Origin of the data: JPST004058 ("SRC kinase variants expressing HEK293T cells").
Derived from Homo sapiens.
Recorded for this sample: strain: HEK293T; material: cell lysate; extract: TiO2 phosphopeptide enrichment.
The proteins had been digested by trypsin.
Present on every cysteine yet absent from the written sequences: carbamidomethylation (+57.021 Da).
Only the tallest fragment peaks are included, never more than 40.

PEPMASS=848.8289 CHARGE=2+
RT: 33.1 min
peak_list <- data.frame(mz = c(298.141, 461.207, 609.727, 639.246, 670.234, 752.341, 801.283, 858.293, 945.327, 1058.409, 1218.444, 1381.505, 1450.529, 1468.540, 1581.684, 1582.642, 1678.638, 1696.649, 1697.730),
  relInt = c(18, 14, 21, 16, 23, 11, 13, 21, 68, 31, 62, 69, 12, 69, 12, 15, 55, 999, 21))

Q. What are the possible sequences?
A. DLSYCLSGMY(ph)DHR [near certain, 99%]

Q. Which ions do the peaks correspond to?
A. 670.234 (y4+); 801.283 (y5+); 858.293 (y6+); 945.327 (y7+); 1058.409 (y8+); 1218.444 (y9+); 609.727 (y9++); 1381.505 (y10+); 1468.540 (y11+); 639.246 (b5+); 1450.529 (y11-H2O+); 298.141 (b3-H2O+); 461.207 (b4-H2O+); 1696.649 (prec+)

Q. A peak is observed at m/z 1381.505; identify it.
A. The peak at m/z 1381.505 is y10+: the last 10 residues (YCLSGMYDHR), charge 1+.